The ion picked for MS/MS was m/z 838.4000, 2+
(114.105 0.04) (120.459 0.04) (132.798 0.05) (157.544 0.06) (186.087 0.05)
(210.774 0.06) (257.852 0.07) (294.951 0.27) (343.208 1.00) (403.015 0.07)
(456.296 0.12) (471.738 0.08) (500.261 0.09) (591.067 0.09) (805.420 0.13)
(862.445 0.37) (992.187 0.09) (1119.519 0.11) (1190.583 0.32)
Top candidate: GQGATAAQQ(+0.98)GGYEIPAR
Certainty: low, 50%
Other possibilities: GQGATAAQ(+0.98)QGGYEIPAR [low, 40%]
The peaks do not settle the modification site.
Taxon: Homo sapiens
Fragment assignments under the best match: 186.087 b2 | 343.208 y3 | 456.296 y4 | 805.420 y7 | 862.445 y8 | 1190.583 y11

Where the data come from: Organism(s): Homo sapiens. Digestion enzyme: trypsin. The spectra were recorded with HCD fragmentation.